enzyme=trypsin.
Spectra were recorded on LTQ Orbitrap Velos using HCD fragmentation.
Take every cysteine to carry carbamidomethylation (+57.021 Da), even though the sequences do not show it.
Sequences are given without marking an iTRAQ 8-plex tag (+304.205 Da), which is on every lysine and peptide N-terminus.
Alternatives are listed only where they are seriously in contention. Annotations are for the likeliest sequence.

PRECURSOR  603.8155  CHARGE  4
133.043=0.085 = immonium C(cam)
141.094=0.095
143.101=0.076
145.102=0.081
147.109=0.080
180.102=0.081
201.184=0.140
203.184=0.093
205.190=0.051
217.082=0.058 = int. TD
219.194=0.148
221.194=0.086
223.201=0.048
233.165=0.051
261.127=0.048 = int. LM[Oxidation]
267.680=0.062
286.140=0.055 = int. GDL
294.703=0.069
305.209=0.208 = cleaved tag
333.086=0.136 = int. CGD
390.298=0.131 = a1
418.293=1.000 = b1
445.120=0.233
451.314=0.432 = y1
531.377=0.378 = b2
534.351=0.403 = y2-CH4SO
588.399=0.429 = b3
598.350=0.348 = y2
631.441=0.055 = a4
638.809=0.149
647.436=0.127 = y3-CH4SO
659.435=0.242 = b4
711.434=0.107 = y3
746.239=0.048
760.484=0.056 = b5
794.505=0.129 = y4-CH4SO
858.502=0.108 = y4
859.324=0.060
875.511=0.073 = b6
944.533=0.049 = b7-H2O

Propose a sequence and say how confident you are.
IIGATDSCGDLM[Oxidation]FLM[Oxidation]K
Confidence: 0.99